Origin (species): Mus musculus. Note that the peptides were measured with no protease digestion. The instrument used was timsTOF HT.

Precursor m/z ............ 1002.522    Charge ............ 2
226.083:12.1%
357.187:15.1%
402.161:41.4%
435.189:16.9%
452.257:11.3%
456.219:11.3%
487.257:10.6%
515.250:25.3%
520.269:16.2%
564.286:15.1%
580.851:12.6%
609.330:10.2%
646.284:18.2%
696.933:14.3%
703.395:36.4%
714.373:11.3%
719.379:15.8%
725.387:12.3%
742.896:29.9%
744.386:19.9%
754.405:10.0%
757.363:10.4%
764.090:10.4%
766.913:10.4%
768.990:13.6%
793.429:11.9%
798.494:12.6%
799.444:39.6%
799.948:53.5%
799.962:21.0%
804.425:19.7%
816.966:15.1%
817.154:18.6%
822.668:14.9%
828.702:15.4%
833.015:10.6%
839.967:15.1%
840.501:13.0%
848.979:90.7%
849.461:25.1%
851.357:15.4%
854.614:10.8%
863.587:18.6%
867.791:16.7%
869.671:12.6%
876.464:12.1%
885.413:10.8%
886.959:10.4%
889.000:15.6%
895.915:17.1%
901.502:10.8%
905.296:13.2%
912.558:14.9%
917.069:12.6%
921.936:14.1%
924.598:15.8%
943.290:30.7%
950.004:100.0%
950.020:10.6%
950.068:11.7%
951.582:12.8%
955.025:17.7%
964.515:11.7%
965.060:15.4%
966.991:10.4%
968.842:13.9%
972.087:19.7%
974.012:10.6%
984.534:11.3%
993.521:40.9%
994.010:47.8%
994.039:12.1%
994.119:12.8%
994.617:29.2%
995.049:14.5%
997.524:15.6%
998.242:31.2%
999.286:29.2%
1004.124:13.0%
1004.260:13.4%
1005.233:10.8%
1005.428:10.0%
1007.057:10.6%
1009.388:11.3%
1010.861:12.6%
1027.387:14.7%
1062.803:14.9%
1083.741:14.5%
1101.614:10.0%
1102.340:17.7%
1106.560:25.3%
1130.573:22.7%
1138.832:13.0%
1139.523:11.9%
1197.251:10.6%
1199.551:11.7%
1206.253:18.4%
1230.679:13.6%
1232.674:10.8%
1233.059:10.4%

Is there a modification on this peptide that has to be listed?
No, none to report.

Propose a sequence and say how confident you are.
- GTNEIMKELIARQIVSDS (confidence 99%)

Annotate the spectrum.
y5+ at 520.27; y7+ at 804.43; y10+ at 1101.61; y11+ at 1230.68; y17++ at 974.01; b4+ at 402.16; b5+ at 515.25; b6+ at 646.28; b13++ at 742.90; b14++ at 799.44; b15++ at 848.98; b17++ at 950.00; y14-NH3++ at 793.43; b7-NH3+ at 757.36; b8-H2O+ at 885.41; b15-H2O++ at 839.97; prec-H2O++ at 993.52; prec-NH3++ at 994.01; b14++ iso1 at 799.95

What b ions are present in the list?
b4, b5, b6, b13, b14, b15 and b17.

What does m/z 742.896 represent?
It is b13++ at m/z 742.896: the first 13 residues (GTNEIMKELIARQ), charge 2+.

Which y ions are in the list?
y5, y7, y10, y11 and y17.

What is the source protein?
Long-chain specific acyl-CoA dehydrogenase, mitochondrial (Acadl, P51174), residues 413 to 430.